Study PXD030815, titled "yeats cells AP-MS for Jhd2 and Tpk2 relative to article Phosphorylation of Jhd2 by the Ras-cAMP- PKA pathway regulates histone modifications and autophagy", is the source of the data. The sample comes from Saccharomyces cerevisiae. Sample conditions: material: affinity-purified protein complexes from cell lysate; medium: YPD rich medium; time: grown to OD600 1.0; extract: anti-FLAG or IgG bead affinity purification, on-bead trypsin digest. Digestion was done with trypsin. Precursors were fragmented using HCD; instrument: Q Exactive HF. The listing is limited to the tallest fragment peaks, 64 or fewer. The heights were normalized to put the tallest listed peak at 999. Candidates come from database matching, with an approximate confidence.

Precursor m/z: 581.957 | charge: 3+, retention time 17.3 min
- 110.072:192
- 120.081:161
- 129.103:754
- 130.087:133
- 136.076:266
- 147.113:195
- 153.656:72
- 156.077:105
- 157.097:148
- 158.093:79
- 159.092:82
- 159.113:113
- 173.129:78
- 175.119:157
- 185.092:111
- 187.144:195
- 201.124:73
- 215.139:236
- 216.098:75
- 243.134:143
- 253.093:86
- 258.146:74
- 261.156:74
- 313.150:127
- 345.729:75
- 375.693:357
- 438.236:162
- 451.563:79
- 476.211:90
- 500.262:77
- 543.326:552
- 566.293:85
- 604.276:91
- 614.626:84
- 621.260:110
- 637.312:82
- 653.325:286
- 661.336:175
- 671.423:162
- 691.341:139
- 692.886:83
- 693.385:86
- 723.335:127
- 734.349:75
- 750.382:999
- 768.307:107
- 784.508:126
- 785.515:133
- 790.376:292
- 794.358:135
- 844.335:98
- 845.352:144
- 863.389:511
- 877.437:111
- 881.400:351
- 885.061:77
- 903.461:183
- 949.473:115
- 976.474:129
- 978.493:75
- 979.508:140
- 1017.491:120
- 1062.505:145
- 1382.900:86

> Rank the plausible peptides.
IEIDHDASLPSQYQK
Confidence: 99%
Also possible: n/a

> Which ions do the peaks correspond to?
imm H (110.07), y1-H2O+ (129.10), y1-NH3+ (130.09), imm Y (136.08), y1+ (147.11), int(PS-CO) (157.10), int(SL-CO) (173.13), int(PS) (185.09), int(SL) (201.12), a2+ (215.14), int(SQ) (216.10), b2+ (243.13), int(DH) (253.09), y2-NH3+ (258.15), int(PSQ) (313.15), y6++ (375.69), y3+ (438.24), int(PSQY) (476.21), y4+ (566.29), int(PSQYQ) (604.28), y11++ (637.31), y5+ (653.33), b6+ (723.34), y6+ (750.38), b14-H2O++ (790.38), b8-H2O+ (863.39), b8+ (881.40), b9-H2O+ (976.47)

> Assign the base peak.
The signal at m/z 750.382 corresponds to y6+, namely the last 6 residues (PSQYQK), charge 1+.

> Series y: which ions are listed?
y1, y3, y4, y5, y6 and y11.

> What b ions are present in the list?
b2, b6 and b8.

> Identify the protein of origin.
Clathrin heavy chain (CHC1, P22137), residues 237 to 251.